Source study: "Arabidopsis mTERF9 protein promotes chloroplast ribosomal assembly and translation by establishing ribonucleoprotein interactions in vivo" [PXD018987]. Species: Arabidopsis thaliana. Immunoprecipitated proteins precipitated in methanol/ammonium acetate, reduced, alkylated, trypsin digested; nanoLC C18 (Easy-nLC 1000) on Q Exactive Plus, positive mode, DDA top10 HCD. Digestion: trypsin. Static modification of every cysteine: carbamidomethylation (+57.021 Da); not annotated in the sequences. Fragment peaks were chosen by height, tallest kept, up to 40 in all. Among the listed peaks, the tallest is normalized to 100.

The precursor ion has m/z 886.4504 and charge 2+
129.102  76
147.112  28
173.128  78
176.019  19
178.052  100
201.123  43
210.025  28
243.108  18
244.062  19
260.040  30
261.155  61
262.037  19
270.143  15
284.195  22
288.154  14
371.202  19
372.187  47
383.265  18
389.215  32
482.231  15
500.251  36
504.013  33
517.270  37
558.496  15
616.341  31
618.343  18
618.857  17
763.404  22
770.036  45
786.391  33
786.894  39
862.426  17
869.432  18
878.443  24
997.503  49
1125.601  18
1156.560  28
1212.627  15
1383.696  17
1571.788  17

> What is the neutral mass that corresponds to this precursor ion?
First m/z − 1.00728, then × 2: 1770.886 Da.

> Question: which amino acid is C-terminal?
Lysine, K.

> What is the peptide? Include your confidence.
SLSTGNSKSFFVQQNK (confidence 0.99)

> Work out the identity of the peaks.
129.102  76 y1-H2O
147.112  28 y1
173.128  78 a2
176.019  19 ?
178.052  100 ?
201.123  43 b2
210.025  28 ?
243.108  18 internal QN
244.062  19 ?
260.040  30 ?
261.155  61 y2
262.037  19 ?
270.143  15 b3-H2O
284.195  22 ?
288.154  14 b3
371.202  19 y3-H2O
372.187  47 y3-NH3
383.265  18 ?
389.215  32 y3
482.231  15 ?
500.251  36 y4-NH3
504.013  33 ?
517.270  37 y4
558.496  15 ?
616.341  31 y5
618.343  18 ?
618.857  17 ?
763.404  22 y6
770.036  45 ?
786.391  33 y14++
786.894  39 y14++ 13C
862.426  17 b9
869.432  18 ?
878.443  24 ?
997.503  49 y8
1125.601  18 y9
1156.560  28 b11
1212.627  15 y10
1383.696  17 b13
1571.788  17 y14

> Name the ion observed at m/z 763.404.
Peak at m/z 763.404, assigned y6: the last 6 residues (FVQQNK), charge 1+.

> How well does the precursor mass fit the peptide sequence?
Calculation gives m/z 886.4523, hence an error of -2.2 ppm.

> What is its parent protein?
Large ribosomal subunit protein bL32c (rpl32, P61847), residues 37 to 52.